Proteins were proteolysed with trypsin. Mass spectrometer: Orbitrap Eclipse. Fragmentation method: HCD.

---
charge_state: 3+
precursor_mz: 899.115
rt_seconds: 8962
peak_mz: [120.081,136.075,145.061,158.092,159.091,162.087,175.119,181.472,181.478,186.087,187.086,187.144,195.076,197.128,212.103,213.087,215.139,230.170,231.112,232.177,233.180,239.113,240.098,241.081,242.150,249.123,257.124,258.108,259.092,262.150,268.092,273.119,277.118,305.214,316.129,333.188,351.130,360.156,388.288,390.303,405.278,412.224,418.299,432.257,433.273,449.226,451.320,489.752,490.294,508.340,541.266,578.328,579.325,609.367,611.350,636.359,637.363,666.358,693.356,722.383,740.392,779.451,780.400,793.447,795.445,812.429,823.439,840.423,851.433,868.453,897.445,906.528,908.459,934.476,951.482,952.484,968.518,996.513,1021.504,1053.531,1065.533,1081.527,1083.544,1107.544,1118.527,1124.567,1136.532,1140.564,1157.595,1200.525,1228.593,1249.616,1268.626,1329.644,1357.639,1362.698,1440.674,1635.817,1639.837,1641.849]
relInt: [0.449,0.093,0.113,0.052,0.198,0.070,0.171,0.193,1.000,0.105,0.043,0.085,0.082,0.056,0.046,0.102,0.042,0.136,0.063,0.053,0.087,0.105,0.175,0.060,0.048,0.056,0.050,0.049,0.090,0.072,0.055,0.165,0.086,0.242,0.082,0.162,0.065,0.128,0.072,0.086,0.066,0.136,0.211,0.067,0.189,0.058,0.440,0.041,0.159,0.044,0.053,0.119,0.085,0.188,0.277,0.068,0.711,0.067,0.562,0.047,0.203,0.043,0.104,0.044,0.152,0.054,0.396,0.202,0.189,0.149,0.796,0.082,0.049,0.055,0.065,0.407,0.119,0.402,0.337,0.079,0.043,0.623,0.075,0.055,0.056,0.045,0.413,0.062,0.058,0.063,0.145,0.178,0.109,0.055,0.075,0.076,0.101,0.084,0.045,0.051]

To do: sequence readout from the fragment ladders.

Precursor at m/z 899.115 and 3+, hence neutral mass 2694.323 Da.

y series | from C-terminus | start H2O + H+ (19.018):
y1 451.320: +432.302 = K(+304.21)
y2 611.350: +160.030 = C(+57.02)
y3 740.392: +129.042 = E
y4 868.453: +128.061 = Q
y5 996.513: +128.060 = Q
y6 1124.567: +128.054 = Q
Taking the last y ion from MH+ leaves 1570.76 = a stretch that the mass alone does not identify

The b-ion series, read from the N-terminus, with a start of 1.007 (one proton):
b1 433.273: +432.266 = Q with the terminal +304.21
b2 490.294: +57.021 = G
b3 637.363: +147.069 = F
b4 823.439: +186.076 = W
b5 952.484: +129.045 = E
b6 1081.527: +129.043 = E
b7 1228.593: +147.066 = F
b8 1357.639: +129.046 = E

b 1357.639 plus y 1124.567 differs from the neutral mass plus two protons by 214.13 = tentatively L/I + T, order unknown

Together the steps give (tmtpro)-QGFWEEFE[214.13]QQQEC(cam)K(tmtpro), with each open stretch written as its mass.

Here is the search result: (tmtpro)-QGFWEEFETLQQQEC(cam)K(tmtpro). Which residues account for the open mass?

The gap of 214.13 is TL, calculated 214.132.
Its calculated mass is 2694.324 Da, and the precursor gives 2694.323.

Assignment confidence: very high
Fragment matches:
637.363  b3
1081.527  b6
120.081  imm F
451.320  y1
952.484  b5
996.513  y5
823.439  b4
611.350  y2
305.214  whole tag
740.392  y3
159.091  imm W
433.273  b1
851.433  y4-NH3
609.367  a3
490.294  b2
795.445  a4
868.453  y4
1228.593  b7
1440.674  b9-H2O
1053.531  a6
1357.639  b8
405.278  a1
1329.644  a8
1107.544  y6-NH3
934.476  b5-H2O
722.383  y3-H2O
1124.567  y6
489.752  y5-H2O 2+
Probably mixed in: (tmtpro)-LC(cam)DFGVSGQLIDSM(ox)ANSFVGTR, 3+, precursor 898.78. Ions: y1 175.119, y3 333.188, y4 432.257, b2 578.328, y5 579.325, y6 666.358, b3 693.356, y7 780.400, b4 840.423, b5 897.445, b7 1083.544, b8 1140.564, y11 1200.525, b9 1268.626